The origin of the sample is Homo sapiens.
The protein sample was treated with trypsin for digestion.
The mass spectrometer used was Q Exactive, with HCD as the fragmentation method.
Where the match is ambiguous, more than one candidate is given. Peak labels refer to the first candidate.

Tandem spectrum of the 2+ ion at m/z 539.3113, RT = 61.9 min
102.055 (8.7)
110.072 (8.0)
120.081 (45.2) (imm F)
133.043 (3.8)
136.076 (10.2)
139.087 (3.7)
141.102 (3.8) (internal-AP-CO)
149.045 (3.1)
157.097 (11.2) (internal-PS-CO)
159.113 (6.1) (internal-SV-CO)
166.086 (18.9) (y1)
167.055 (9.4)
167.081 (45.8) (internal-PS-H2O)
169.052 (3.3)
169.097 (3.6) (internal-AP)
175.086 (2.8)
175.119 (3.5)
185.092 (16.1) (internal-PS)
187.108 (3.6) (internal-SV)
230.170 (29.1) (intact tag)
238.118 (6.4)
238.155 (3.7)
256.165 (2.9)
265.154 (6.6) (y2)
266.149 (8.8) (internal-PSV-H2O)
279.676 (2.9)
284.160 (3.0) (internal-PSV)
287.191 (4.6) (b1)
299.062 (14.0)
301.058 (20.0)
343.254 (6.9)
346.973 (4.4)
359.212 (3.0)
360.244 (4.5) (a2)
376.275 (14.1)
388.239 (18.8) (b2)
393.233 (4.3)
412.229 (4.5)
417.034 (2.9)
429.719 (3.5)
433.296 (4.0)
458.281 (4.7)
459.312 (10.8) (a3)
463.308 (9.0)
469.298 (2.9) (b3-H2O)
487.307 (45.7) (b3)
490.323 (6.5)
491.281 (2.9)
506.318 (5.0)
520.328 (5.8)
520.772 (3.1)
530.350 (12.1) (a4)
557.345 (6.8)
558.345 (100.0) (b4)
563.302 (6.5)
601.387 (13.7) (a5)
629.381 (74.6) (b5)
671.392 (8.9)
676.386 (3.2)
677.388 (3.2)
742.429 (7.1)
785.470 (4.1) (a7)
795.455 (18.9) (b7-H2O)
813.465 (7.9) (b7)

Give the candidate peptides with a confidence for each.
(+229.16)-GTVAAPSVF, 99%

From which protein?
Immunoglobulin kappa light chain (P0DOX7), residues 108 to 116.